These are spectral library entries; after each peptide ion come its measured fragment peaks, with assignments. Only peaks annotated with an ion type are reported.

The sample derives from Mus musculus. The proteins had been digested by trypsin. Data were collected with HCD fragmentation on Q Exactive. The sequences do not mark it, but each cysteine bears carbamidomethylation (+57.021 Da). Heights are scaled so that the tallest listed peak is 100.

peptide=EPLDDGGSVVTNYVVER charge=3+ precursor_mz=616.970
136.075	62	Y immonium
175.118	53	y1
183.112	16	internal VT-H2O
201.122	12	internal VT
209.091	12	b2-H2O
216.097	20	internal TN
304.160	13	y2
386.203	25	y3-NH3
403.229	51	y3
437.201	19	b4-H2O
441.196	15	internal PLDD
502.297	80	y4
552.228	17	b5-H2O
609.249	12	b6-H2O
665.360	59	y5
666.270	14	b7-H2O
753.302	30	b8-H2O
771.313	24	b8
779.403	60	y6
852.369	22	b9-H2O
863.422	22	y7-NH3
870.380	21	b9
880.450	100	y7
962.495	13	y8-NH3
979.514	20	y8
Conf.: secure, 99%